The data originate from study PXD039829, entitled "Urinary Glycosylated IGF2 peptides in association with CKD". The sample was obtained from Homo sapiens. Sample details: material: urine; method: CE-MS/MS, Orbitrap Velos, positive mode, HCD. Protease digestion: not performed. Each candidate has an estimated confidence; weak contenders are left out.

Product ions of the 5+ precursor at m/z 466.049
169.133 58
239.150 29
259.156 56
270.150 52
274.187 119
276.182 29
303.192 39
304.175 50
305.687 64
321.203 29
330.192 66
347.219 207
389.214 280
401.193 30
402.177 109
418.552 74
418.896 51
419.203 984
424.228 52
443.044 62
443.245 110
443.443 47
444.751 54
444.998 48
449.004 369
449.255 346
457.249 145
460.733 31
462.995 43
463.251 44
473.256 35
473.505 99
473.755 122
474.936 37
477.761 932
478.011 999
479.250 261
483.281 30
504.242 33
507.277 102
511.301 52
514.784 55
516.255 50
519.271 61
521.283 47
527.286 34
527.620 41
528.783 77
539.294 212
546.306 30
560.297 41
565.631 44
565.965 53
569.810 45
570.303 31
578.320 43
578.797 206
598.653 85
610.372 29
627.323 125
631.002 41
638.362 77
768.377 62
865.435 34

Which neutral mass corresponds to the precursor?
Computed: 2325.209 Da. Method: (m/z − 1.00728) × 5.

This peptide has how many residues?
19 residues long.

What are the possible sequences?
1. RFDPVRGEVPPRYPRDVRD - 0.99

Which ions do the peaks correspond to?
b(3): 419.203
y(3): 389.214
b(8)++: 479.250
internal PVRGE: 539.294
y(9)-NH3++: 578.797
y(11)+++: 457.249
y(10)-NH3++: 627.323
b(3)-NH3: 402.177
b(9)++: 528.783
internal PVRGEV: 638.362
y(13)+++: 519.271
y(10)+++: 424.228
b(2): 304.175
b(4): 516.255
y(4): 504.242
y(7)++: 460.733
b(3)-H2O: 401.193
a(2): 276.182

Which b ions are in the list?
b2, b3, b4, b8 and b9.